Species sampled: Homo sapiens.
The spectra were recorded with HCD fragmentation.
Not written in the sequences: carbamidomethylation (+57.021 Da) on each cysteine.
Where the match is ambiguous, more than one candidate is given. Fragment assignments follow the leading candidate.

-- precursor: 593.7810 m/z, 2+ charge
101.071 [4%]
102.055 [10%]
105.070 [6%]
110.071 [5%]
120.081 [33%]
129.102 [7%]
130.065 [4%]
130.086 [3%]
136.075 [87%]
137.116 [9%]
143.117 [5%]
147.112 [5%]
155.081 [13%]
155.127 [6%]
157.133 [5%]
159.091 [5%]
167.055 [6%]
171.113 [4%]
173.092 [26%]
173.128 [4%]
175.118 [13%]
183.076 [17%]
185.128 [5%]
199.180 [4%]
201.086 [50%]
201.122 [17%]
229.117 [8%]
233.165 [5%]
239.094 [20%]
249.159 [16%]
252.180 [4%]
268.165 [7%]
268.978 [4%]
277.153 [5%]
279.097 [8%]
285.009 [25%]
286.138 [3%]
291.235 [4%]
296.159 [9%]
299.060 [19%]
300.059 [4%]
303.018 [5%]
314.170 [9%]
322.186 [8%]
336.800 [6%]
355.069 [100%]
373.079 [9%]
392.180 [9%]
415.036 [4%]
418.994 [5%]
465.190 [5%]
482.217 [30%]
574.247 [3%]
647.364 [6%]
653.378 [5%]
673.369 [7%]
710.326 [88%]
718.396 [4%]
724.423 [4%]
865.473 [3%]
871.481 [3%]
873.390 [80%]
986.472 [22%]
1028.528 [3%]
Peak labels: {"175.118": "y1", "322.186": "y2", "482.217": "y3", "710.326": "y5", "873.390": "y6", "986.472": "y7", "201.086": "b2", "314.170": "b3", "465.190": "y3-NH3", "183.076": "b2-H2O", "296.159": "b3-H2O", "574.247": "b5-H2O", "102.055": "a1", "173.092": "a2", "157.133": "int(AL-CO)", "185.128": "int(AL)", "201.122": "int(DI-CO)", "229.117": "int(DI)", "249.159": "int(LY-CO)", "277.153": "int(LY)", "279.097": "int(YD)", "392.180": "int(LYD)", "120.081": "imm. F", "136.075": "imm. Y"}
Best candidate: EALYDICFR
How sure: 99%
PTMs: only the fixed ones
Molecular formula: C53H79N13O16S
Monoisotopic mass: 1185.5488 Da
Matched intensity: 62%
Bonds covered: 6 of 8
Precursor neutral mass: 1185.547 Da
Residues the ladder does not order: E1-A2, D5-I6